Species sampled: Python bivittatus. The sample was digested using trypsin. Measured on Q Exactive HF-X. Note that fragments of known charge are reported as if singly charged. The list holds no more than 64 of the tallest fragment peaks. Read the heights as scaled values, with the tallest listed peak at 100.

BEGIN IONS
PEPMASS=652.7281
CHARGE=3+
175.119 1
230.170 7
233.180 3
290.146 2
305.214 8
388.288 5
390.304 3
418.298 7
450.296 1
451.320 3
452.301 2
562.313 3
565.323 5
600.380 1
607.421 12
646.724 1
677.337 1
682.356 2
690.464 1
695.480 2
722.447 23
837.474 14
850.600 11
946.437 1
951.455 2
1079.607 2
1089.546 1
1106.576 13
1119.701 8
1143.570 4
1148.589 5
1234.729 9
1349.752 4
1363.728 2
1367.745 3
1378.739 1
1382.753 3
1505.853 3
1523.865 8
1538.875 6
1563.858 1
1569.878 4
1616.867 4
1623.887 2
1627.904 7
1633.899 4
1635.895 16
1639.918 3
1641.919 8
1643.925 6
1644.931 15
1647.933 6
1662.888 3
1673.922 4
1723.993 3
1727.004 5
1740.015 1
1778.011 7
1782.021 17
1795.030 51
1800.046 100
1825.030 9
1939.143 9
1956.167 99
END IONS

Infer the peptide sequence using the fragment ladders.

Neutral precursor mass: 1955.162 Da, from m/z 652.7281 at charge 3+.

y series, C-terminal residue first, counted from water plus a proton (19.018):
y1 451.320: +432.302 = K(+304.21)
y2 607.421: +156.101 = R
y3 722.447: +115.026 = D
y4 837.474: +115.027 = D
y(n) 1106.576: +269.102 = an unassigned stretch
y(n) 1538.875: +432.299 = K(+304.21)
Taking the last y ion from MH+ leaves 417.29 = L/I with the terminal +304.21

b ions in order from the N-terminus, measured from a proton (1.007):
b1 418.298: +417.291 = L/I with the terminal +304.21
b2 850.600: +432.302 = K(+304.21)
b(n) 1119.701: +269.101 = an unassigned stretch
b(n) 1234.729: +115.028 = D
b(n) 1349.752: +115.023 = D
b(n) 1505.853: +156.101 = R
From the final b ion to the whole peptide (MH+ minus water): 432.31 = K(+304.21)

Reading, N- to C-terminus: [TMTpro]-LK[TMTpro][269.101]DDRK[TMTpro] (unresolved stretches are given as masses). Mass does not tell L from I, so L stands for either.

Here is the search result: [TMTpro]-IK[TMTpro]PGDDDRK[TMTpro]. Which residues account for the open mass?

Gap 269.101 -> PGD (269.101)
Calculated mass 1955.162 Da; observed 1955.162 Da.

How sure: very high
Identified fragments: 305.214 whole tag, 390.304 a1, 418.298 b1, 451.320 y1, 607.421 y2, 646.724 precursor-H2O 3+, 722.447 y3, 837.474 y4, 850.600 b2, 1089.546 y7-NH3, 1106.576 y7, 1119.701 b5, 1234.729 b6, 1349.752 b7, 1505.853 b8, 1538.875 y8, 1956.167 precursor